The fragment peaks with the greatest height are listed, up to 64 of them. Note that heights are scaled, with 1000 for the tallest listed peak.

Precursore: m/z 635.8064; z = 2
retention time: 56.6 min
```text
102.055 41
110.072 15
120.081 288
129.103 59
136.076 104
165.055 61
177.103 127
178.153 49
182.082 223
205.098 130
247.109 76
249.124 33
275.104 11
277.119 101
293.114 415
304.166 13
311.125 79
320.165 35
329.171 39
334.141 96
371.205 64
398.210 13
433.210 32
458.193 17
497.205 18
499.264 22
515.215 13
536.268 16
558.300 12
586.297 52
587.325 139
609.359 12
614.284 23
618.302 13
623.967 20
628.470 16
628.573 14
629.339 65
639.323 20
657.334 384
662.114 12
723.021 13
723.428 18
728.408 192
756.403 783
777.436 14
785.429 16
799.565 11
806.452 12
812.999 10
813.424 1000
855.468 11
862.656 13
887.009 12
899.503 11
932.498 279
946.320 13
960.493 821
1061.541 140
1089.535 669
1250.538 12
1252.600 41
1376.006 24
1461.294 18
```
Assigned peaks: 182.082 is y1 +Y; 311.125 is y2 +E; 458.193 is y3 +F; 515.215 is y4 +G; 614.284 is y5 +V; 371.205 is b3 +RVD; 499.264 is b4 +Q; 586.297 is b5 +S; 657.334 is b6 +A; 329.171 is b6(2+); 756.403 is b7 +V; 813.424 is b8 +G; 960.493 is b9 +F; 1089.535 is b10 +E; 293.114 is y2-18; 497.205 is y4-18; 639.323 is b6-18; 320.165 is b6-18(2+); 398.210 is b8-18(2+); 536.268 is b10-18(2+); 558.300 is a5; 629.339 is a6; 728.408 is a7; 785.429 is a8; 932.498 is a9; 1061.541 is a10; 177.103 is internal-GF-28; 205.098 is internal-GF; 249.124 is internal-FE-28; 277.119 is internal-FE; 304.166 is internal-VGF; 334.141 is internal-GFE; 433.210 is internal-VGFE; 102.055 is immonium E; 120.081 is immonium F; 136.076 is immonium Y
Sequence: RVDQSAVGFEY
Match confidence: 99%
Modifications: none; Molecular formula: C56H83N15O19; Monoisotopic mass: 1269.5990 Da; Mass error: -0.6 ppm; Bonds covered: 8 of 10; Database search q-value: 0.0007; Protein match: Src substrate cortactin (CTTN, Q14247); Residues: 131-141; Species: Homo sapiens; Observed mass: 1269.598 Da

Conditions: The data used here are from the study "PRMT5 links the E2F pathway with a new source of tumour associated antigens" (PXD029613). The specimen is from Homo sapiens. Recorded for this sample: strain: HCT116; material: colon cancer cells. Enzyme field: none; sample not digested. Acquired on Orbitrap Fusion Lumos.